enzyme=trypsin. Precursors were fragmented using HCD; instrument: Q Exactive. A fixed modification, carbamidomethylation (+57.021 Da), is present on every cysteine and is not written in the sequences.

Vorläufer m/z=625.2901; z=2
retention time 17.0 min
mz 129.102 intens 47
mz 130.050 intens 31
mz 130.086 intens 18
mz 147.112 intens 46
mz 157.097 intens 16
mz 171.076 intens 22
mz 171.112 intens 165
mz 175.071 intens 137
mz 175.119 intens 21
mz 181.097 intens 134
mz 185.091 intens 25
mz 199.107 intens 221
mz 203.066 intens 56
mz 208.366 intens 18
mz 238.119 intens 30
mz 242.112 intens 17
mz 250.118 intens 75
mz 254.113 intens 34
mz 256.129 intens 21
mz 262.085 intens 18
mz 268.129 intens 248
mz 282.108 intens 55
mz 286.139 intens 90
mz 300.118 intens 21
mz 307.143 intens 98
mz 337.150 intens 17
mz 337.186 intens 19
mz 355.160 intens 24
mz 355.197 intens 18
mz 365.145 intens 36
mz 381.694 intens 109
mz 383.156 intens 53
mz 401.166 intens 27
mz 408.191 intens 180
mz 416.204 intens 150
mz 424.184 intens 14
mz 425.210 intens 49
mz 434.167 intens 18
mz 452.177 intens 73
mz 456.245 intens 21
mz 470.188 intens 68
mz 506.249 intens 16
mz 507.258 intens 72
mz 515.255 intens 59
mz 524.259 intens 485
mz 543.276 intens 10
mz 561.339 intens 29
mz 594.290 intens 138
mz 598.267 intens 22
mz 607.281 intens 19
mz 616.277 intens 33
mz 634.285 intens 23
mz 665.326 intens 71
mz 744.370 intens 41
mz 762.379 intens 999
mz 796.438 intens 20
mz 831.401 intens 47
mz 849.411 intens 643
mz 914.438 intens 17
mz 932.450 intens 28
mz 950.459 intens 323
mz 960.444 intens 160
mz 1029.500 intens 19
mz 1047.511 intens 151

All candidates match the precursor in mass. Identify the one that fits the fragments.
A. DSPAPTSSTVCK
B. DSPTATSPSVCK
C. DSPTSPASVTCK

Answer: C
Ion matches (b and y): 9 for A, 10 for B and 16 for C.

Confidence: 99%
Identified fragments: 147.112 (y1), 307.143 (y2), 408.191 (y3), 507.258 (y4), 594.290 (y5), 665.326 (y6), 762.379 (y7), 381.694 (y7++), 849.411 (y8), 425.210 (y8++), 950.459 (y9), 1047.511 (y10), 524.259 (y10++), 203.066 (b2), 300.118 (b3), 401.166 (b4), 129.102 (y1-H2O), 130.086 (y1-NH3), 744.370 (y7-H2O), 831.401 (y8-H2O), 416.204 (y8-H2O++), 932.450 (y9-H2O), 1029.500 (y10-H2O), 515.255 (y10-H2O++), 282.108 (b3-H2O), 383.156 (b4-H2O), 470.188 (b5-H2O), 175.071 (a2), 616.277 (p-H2O++), 157.097 (internal-SP-CO), 171.112 (internal-PT-CO), 181.097 (internal-PT-H2O), 185.091 (internal-SP), 199.107 (internal-PT), 238.119 (internal-SPA-H2O), 256.129 (internal-SPA), 262.085 (internal-TC), 268.129 (internal-SPT-H2O), 286.139 (internal-SPT), 355.197 (internal-PASV), 456.245 (internal-PASVT)